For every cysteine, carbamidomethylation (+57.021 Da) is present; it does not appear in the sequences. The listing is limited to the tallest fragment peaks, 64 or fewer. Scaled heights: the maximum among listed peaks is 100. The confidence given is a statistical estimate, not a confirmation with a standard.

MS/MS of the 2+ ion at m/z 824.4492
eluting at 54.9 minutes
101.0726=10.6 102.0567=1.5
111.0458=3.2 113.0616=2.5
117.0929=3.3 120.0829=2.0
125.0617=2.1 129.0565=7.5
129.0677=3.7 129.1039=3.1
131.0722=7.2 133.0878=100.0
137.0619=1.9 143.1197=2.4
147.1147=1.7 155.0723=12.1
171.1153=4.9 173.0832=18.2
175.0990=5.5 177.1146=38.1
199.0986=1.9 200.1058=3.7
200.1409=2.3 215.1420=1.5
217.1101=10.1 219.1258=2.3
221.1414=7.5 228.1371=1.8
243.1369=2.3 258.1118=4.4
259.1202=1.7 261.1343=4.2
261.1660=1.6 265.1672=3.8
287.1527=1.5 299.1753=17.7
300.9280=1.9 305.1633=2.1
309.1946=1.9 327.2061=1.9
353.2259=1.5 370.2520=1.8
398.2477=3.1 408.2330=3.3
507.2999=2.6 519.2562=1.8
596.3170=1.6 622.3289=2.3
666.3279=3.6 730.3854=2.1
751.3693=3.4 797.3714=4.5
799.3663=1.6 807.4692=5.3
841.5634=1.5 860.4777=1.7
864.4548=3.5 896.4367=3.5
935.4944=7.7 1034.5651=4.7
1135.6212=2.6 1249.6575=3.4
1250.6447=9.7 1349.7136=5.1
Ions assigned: 101.0726 [immonium Q] | 102.0567 [immonium E] | 120.0829 [immonium F] | 129.1039 [y1-H2O] | 143.1197 [a2] | 147.1147 [y1] | 171.1153 [b2] | 299.1753 [b3] | 370.2520 [a4] | 398.2477 [b4] | 408.2330 [y3] | 507.2999 [y4] | 596.3170 [b6-H2O] | 622.3289 [y5] | 730.3854 [y13-H2O++] | 751.3693 [y6] | 864.4548 [y7] | 935.4944 [y8] | 1034.5651 [y9] | 1135.6212 [y10] | 1250.6447 [y11] | 1349.7136 [y12]
Candidate: VAQVN(+0.98)TVAIEDVFNK - 0.98
Modified residues: deamidation on N5; Share of listed intensity explained: 25%; Source protein: Probable manganese-dependent inorganic pyrophosphatase (ppaC, A0AAW9JYZ6); Protein positions: 216-230; Precursor neutral mass: 1646.884 Da

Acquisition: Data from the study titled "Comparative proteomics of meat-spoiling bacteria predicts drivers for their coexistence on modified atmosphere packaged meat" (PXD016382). Experimental condition: material: bacterial cells; medium: meat simulation medium; time: exponential growth phase. Enzymatic digestion was performed using trypsin. The peptide ions were fragmented by HCD; the mass spectrometer was Q Exactive HF-X.